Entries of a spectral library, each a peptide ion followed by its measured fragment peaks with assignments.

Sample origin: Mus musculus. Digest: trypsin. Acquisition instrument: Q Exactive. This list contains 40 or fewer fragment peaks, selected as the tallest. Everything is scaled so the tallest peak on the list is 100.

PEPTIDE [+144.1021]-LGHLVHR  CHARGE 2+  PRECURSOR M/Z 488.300
110.071 30 imm. H
145.108 43 cleaved tag
158.092 12 y1-NH3
163.118 11
175.119 77 y1
195.087 6 internal GH
230.198 10 a1
237.134 6 internal VH
246.157 6
252.145 12
258.193 10 b1
291.215 21
295.151 17 y2-NH3
308.171 21 internal GHL
312.178 13 y2
331.211 5
362.252 7
394.219 8 y3-NH3
407.240 7 internal GHLV
411.246 16 y3
421.256 8
424.279 18 a3
452.274 30 b3
479.287 5
479.788 6 precursor-NH3++
520.324 10
524.330 21 y4
531.289 5
537.363 11 a4
565.358 28 b4
636.432 5 a5
657.384 5
661.389 14 y5
664.426 16 b5
701.385 6 y6-NH3
718.411 69 y6
731.386 6
814.469 10
830.456 18
831.497 100
Assignment confidence: 99%

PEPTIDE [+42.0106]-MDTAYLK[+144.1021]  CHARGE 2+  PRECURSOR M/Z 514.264
104.053 9 imm. M
110.071 16
120.081 20
136.076 39 imm. Y
145.109 22 cleaved tag
146.063 21 a1
155.082 7
158.092 8
159.092 6
171.077 7
174.058 27 b1
175.119 32
189.087 17
199.072 27
227.648 8
241.646 6
270.108 10
289.085 17 b2
291.215 100 y1
300.197 6
301.199 7
330.225 10
358.220 10
372.122 38 b3-H2O
386.192 13
390.132 7 b3
403.218 13
404.299 58 y2
443.160 12 b4-H2O
464.801 26
486.255 9
489.243 7
567.363 53 y3
638.401 24 y4
671.410 7
739.448 6 y5
769.367 16
784.496 14
854.477 6 y6
882.451 17
Assignment confidence: 99%

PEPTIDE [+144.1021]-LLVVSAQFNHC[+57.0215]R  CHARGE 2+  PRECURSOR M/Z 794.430
110.071 21 imm. H
136.076 9
145.108 86 cleaved tag
145.114 8
175.119 33 y1
212.103 11
226.119 29
230.198 30 a1
258.193 49 b1
291.215 44
303.176 8
308.173 16
325.186 22
335.149 10 y2
371.277 45 b2
390.284 11
442.351 13 a3
454.229 16
455.182 11 y3-NH3
470.346 34 b3
472.207 8 y3
483.304 11
517.254 18
563.293 7
569.224 10 y4-NH3
583.300 16
591.289 13
626.363 8
740.441 53
860.478 9
877.500 100
932.418 10 y7
992.532 9
1002.422 8 y8-NH3
1019.447 35 y8
1105.607 8
1118.515 40 y9
1217.585 19 y10
1330.707 36
1443.766 26
Assignment confidence: 99%

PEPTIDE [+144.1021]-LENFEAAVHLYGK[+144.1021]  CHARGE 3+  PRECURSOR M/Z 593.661
102.055 4 imm. E
110.071 68 imm. H
120.081 15 imm. F
136.076 12 imm. Y
145.109 18 cleaved tag
175.119 8
181.097 12
223.155 15 internal HL-CO
228.182 4
230.198 4 a1
237.135 5 internal VH
242.113 29
251.150 14 internal HL
252.134 4
258.193 7 b1
280.164 4
291.215 32 y1
313.150 12
348.236 50 y2
381.225 18 y5++
387.236 6 b2
389.198 7
396.203 4
404.299 4
424.717 7
501.279 18 b3
511.300 100 y3
531.289 4
578.300 8 b9++
584.329 4
620.353 9 a4
624.384 65 y4
648.347 24 b4
761.445 23 y5
777.391 39 b5
848.428 56 b6
860.513 5 y6
919.465 62 b7
1018.534 18 b8
1041.552 9
Assignment confidence: 99%